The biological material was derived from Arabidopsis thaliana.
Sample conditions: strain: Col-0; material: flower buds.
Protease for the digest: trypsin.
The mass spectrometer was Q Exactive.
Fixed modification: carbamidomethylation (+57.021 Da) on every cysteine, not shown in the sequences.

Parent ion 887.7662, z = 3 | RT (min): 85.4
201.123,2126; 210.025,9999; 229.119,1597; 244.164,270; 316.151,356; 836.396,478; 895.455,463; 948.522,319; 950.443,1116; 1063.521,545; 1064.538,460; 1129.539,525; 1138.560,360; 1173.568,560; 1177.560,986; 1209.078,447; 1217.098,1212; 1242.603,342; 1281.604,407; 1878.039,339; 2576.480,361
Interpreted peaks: y7 (836.396); y8 (950.443); y9 (1063.521); y10 (1177.560); y15++ (895.455); y20++ (1173.568); y21++ (1217.098); y22++ (1281.604); b2 (229.119); b3 (316.151); b10 (1129.539); b11 (1242.603); y18-H2O++ (1064.538); a2 (201.123)
Sequences that fit:
1) VESAEEQVKELNQNLNSSEEEKK: 0.90
Elemental formula: C109H181N31O46
Theoretical neutral mass: 2660.2777 Da
Intensity explained: 48%
Bonds covered: 10 of 22
Order not fixed by the main ion series: A4-V8, K9-E10, N12-Q13, S17-K23